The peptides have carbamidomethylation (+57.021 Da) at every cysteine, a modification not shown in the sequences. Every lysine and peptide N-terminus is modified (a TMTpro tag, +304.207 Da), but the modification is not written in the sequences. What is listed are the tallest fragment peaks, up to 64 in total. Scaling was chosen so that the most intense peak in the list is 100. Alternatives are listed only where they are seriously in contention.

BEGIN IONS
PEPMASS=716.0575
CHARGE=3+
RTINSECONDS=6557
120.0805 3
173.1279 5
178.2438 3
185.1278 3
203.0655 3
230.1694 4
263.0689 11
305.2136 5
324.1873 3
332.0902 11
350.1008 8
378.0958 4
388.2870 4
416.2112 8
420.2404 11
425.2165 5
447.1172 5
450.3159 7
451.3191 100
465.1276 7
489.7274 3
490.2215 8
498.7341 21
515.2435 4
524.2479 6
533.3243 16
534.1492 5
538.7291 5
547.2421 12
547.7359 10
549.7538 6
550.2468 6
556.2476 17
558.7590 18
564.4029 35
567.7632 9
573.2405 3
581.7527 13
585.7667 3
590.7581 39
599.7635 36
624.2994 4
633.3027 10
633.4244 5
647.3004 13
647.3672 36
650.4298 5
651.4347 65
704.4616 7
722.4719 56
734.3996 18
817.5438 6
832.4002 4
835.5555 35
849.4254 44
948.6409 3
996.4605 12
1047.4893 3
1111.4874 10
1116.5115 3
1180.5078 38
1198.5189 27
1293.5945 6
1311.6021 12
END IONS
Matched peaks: 451.32 y1 | 564.40 y2 | 651.43 y3 | 722.47 y4 | 835.56 y5 | 948.64 y6 | 420.24 b1 | 533.32 b2 | 647.37 b3 | 734.40 b4 | 849.43 b5 | 996.46 b6 | 1111.49 b7 | 1198.52 b8 | 1311.60 b9 | 633.42 y3-H2O | 704.46 y4-H2O | 817.54 y5-H2O | 832.40 b5-NH3 | 1047.49 b7-CH4SO | 1180.51 b8-H2O | 1293.59 b9-H2O | 185.13 internal LA | 203.07 internal SD | 263.07 internal DM[+15.9949] | 332.09 internal SDM[+15.9949]-H2O | 350.10 internal SDM[+15.9949] | 378.10 internal DM[+15.9949]D | 465.13 internal SDM[+15.9949]D | 305.21 tag ion
Suggested sequence: DLNSDM[+15.9949]DSILASLK (0.99)
Modified residues: oxidation on M6 | Chemical formula: C79[13C]14H158N18[15N]4O32S | Error: +1.0 ppm | Cleavages seen: 13 of 13 | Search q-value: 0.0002 | From protein: Trifunctional enzyme subunit alpha, mitochondrial (HADHA, P40939) | Protein positions: 647-660 | Neutral mass: 2145.151 Da | Residues whose order the peaks leave open: none

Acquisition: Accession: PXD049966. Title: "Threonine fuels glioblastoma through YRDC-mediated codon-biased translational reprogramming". Derived from Homo sapiens. Sample details: strain: GSC456; material: glioblastoma stem cells; health: glioblastoma; fraction: 04. The protease used was trypsin. Acquired on Orbitrap Fusion Lumos with HCD.